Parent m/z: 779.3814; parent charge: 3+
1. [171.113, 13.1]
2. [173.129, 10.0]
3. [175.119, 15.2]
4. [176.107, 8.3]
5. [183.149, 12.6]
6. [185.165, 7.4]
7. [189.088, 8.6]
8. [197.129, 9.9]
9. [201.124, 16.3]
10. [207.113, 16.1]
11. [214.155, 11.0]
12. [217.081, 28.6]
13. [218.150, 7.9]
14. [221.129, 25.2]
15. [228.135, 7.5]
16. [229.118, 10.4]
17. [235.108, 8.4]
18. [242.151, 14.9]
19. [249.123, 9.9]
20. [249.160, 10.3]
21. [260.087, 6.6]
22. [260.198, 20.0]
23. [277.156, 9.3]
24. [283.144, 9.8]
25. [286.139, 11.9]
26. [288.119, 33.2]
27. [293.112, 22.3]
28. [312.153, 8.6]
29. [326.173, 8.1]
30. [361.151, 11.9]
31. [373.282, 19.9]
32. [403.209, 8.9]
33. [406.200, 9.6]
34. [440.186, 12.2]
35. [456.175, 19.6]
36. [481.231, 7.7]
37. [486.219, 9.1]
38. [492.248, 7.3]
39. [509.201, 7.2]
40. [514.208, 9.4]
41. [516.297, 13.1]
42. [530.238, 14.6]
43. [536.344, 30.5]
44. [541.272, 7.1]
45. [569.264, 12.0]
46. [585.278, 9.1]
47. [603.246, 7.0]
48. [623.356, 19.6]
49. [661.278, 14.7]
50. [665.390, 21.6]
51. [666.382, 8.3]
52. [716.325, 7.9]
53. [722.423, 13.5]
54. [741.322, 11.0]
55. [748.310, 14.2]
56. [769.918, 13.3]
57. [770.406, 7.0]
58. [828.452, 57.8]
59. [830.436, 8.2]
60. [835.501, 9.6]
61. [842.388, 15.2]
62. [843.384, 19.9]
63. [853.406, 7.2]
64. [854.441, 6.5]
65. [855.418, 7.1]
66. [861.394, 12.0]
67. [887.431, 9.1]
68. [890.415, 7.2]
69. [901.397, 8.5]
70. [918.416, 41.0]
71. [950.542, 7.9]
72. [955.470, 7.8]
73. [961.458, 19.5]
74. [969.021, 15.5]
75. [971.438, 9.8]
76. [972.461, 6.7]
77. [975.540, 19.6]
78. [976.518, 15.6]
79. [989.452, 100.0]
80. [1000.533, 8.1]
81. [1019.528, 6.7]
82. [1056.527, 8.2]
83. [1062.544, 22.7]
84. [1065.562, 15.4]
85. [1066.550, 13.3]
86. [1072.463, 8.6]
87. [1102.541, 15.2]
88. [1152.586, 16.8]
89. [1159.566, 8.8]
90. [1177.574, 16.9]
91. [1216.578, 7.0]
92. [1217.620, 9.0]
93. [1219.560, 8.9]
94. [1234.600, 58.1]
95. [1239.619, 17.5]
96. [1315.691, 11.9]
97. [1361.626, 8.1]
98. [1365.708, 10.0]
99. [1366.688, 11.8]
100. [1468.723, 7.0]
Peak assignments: y2 +IK (260.198), y3 +L (373.282), y4 +Y (536.344), y5 +E (665.390), y6 +Y (828.452), y8 +SF (1062.544), y9 +D (1177.574), y10 +G (1234.600), b2 +FT (249.123), b5 +GSH (530.238), b6 +M (661.278), b7 +S (748.310), b8 +L (861.394), b9 +G (918.416), b10 +A (989.452), b11 +L (1102.541), b12 +G (1159.566), b14 +DS (1361.626), y10-H2O (1216.578), b8-H2O (843.384), b10-H2O (971.438), b10-H2O^2+ (486.219), a2 (221.129), a9 (890.415), a10 (961.458), internal LGA (242.151), internal GDS (260.087), internal LGD (286.139), internal EYL (406.200), internal FYE (440.186), internal YEY (456.175), internal YEYL (569.264), internal FYEY (603.246)
Call: FTGSHMSLGALGDSFYEYLIK
Confidence: very strong
PTMs: none
Mass error: +1.2 ppm
Intensity explained: 47%
Measured neutral mass: 2335.122 Da

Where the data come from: Cleaved with trypsin. Note that fragmentation was by HCD.